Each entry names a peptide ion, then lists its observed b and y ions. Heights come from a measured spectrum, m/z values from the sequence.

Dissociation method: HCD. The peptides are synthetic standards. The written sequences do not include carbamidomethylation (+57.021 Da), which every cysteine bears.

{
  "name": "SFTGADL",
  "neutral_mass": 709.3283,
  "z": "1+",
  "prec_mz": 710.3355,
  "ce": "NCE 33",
  "MZ": [235.11, 247.13, 336.16, 476.24, 464.21, 393.18, 132.10, 579.24],
  "int": [1000, 790, 390, 340, 210, 160, 120, 110],
  "label": ["b2", "y2", "b3", "y5", "b5", "b4", "y1", "b6"]
}

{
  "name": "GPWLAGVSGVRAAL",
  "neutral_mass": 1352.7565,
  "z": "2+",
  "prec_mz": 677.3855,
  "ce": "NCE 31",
  "MZ": [900.53, 341.16, 1013.61, 155.08, 454.24, 1199.69, 1151.63, 203.14, 576.32, 648.87, 540.80],
  "int": [1000, 710, 300, 170, 150, 90, 50, 40, 30, 20, 10],
  "label": ["y10", "b3", "y11", "b2", "b4", "y12", "b12", "y2", "b12++", "y13++", "b11++"]
}

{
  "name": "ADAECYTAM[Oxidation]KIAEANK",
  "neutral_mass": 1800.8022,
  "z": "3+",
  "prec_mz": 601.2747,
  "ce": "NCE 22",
  "MZ": [708.34, 808.38, 772.86, 187.07, 628.32, 865.89, 532.27, 258.11, 546.79, 387.15, 496.27, 461.24, 460.75, 547.18, 635.78, 332.19, 579.23, 645.36, 710.24, 387.23, 671.29, 811.29],
  "int": [1000, 950, 520, 320, 320, 220, 170, 150, 150, 130, 80, 50, 40, 40, 40, 30, 30, 30, 30, 20, 20, 20],
  "label": ["y12++", "y14++", "y13++", "b2", "y11++", "y15++", "y5", "b3", "y10++", "b4", "y9++", "y4", "y8++", "b5", "b11++", "y3", "b10++", "y6", "b6", "y7++", "b12++", "b7"]
}

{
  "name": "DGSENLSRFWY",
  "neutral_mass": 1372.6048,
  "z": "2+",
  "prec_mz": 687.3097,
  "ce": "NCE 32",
  "MZ": [758.36, 985.49, 182.08, 871.45, 1006.46, 859.39, 260.09, 671.33, 173.06, 368.16, 1114.53, 1192.54, 616.26, 430.20, 503.17, 389.13, 596.77, 1201.56, 515.23],
  "int": [1000, 550, 410, 410, 410, 350, 220, 190, 180, 170, 170, 110, 100, 80, 70, 60, 60, 30, 10],
  "label": ["y5", "y7", "y1", "y6", "b9", "b8", "b3", "y4", "b2", "y2", "y8", "b10", "b6", "b8++", "b5", "b4", "b10++", "y9", "y3"]
}

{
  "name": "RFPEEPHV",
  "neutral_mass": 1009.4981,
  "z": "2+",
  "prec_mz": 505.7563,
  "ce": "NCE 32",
  "MZ": [659.31, 756.37, 352.20, 447.22, 530.27, 255.15, 304.18, 330.16, 707.34, 893.43, 118.09, 378.69, 854.40],
  "int": [1000, 370, 290, 270, 230, 220, 60, 40, 30, 30, 20, 20, 20],
  "label": ["b5", "b6", "y3", "b7++", "b4", "y2", "b2", "b5++", "y6", "b7", "y1", "b6++", "y7"]
}

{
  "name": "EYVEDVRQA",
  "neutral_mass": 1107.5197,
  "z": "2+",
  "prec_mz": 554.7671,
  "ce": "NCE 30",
  "MZ": [717.35, 816.42, 473.28, 588.31, 293.11, 374.21, 408.71, 392.18, 218.11, 979.48, 490.25, 891.42],
  "int": [1000, 640, 570, 560, 390, 210, 70, 50, 20, 20, 10, 10],
  "label": ["y6", "y7", "y4", "y5", "b2", "y3", "y7++", "b3", "y2", "y8", "y8++", "b7"]
}

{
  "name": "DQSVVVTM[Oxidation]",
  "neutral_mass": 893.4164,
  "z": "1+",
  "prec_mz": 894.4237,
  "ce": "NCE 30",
  "MZ": [267.10, 430.19, 529.26, 244.09, 331.12, 166.05, 366.17, 465.24, 628.33],
  "int": [1000, 738, 606, 574, 426, 394, 312, 246, 131],
  "label": ["y2", "b4", "b5", "b2", "b3", "y1", "y3", "y4", "b6"]
}

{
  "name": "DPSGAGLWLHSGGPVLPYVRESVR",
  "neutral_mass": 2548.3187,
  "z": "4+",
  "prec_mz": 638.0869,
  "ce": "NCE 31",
  "MZ": [758.42, 826.95, 779.75, 750.74, 714.90, 708.06, 883.49, 213.09, 551.63, 651.35, 175.12, 300.12, 731.74, 976.53, 503.28, 686.39, 589.33, 689.05, 821.42, 428.18, 357.14, 559.82, 657.88, 908.49, 897.45, 1005.55, 1030.54, 772.90],
  "int": [1000, 840, 740, 610, 470, 410, 370, 320, 310, 300, 230, 210, 200, 200, 160, 130, 120, 110, 90, 80, 70, 70, 70, 50, 40, 40, 40, 30],
  "label": ["y14++", "y15++", "y22+++", "y21+++", "y13++", "y19+++", "y16++", "b2", "y15+++", "y17+++", "y1", "b3", "y20+++", "y17++", "y8++", "y12++", "y16+++", "y18+++", "b17++", "b5", "b4", "y9++", "y11++", "y7", "b9", "y8", "b20++", "b16++"]
}

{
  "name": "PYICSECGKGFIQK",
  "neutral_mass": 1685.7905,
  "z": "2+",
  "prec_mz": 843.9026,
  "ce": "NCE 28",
  "MZ": [261.12, 713.84, 1313.60, 1153.57, 795.38, 275.17, 1412.63, 592.35, 374.21, 1426.68, 534.24, 657.30, 388.26, 937.49, 1299.55, 777.46, 770.85, 147.11, 1066.54, 750.31, 1095.46, 1152.48, 621.27, 1540.69, 535.32, 910.34, 720.44, 650.28, 706.82],
  "int": [1000, 790, 680, 390, 320, 310, 290, 280, 270, 270, 200, 190, 180, 170, 170, 160, 150, 140, 140, 110, 110, 90, 80, 80, 60, 60, 50, 40, 40],
  "label": ["b2", "y12++", "y11", "y10", "y13++", "y2", "b12", "y5", "b3", "y12", "b4", "y11++", "y3", "y8", "b11", "y7", "b13++", "y1", "y9", "b6", "b9", "b10", "b5", "b13", "y4", "b7", "y6", "b11++", "b12++"]
}

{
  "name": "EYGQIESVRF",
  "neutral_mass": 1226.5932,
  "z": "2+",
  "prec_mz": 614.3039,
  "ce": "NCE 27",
  "MZ": [637.33, 750.41, 935.49, 508.29, 322.19, 166.09, 293.11, 878.47, 421.26, 478.19, 591.28, 468.25, 549.78, 1098.56],
  "int": [1000, 820, 720, 450, 160, 150, 120, 100, 90, 70, 40, 20, 20, 20],
  "label": ["y5", "y6", "y8", "y4", "y2", "y1", "b2", "y7", "y3", "b4", "b5", "y8++", "y9++", "y9"]
}

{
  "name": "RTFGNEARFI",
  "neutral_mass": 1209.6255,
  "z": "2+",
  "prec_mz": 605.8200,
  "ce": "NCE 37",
  "MZ": [776.37, 705.33, 1054.53, 953.48, 506.31, 806.42, 576.29, 749.39, 353.17, 635.35, 435.27, 462.25, 405.22, 258.16],
  "int": [1000, 970, 860, 850, 610, 580, 330, 190, 160, 120, 100, 100, 80, 50],
  "label": ["b7", "b6", "y9", "y8", "y4", "y7", "b5", "y6", "b6++", "y5", "y3", "b4", "b3", "b2"]
}

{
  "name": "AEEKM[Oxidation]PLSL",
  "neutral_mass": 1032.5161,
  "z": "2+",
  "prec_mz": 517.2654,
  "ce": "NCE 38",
  "MZ": [219.13, 605.26, 201.09, 132.10, 458.22, 429.27, 330.13, 303.13, 702.31, 815.40, 833.44, 576.31, 704.40, 351.66, 332.22],
  "int": [1000, 1000, 808, 685, 575, 288, 192, 164, 137, 68, 68, 55, 55, 41, 27],
  "label": ["y2", "b5", "b2", "y1", "b4", "y4", "b3", "b5++", "b6", "b7", "y7", "y5", "y6", "b6++", "y3"]
}

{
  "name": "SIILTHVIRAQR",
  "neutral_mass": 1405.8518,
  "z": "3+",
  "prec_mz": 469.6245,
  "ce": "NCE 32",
  "MZ": [603.88, 547.33, 490.79, 201.12, 440.27, 175.12, 314.21, 371.74, 374.21, 530.32, 660.42],
  "int": [1000, 540, 340, 140, 100, 60, 30, 20, 20, 10, 10],
  "label": ["y10++", "y9++", "y8++", "b2", "y7++", "y1", "b3", "y6++", "y3", "y4", "y11++"]
}

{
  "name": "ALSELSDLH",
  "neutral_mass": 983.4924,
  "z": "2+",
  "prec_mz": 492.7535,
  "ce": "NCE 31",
  "MZ": [800.38, 156.08, 584.30, 471.22, 269.16, 185.13, 713.35, 384.19],
  "int": [1000, 750, 590, 430, 300, 290, 200, 140],
  "label": ["y7", "y1", "y5", "y4", "y2", "b2", "y6", "y3"]
}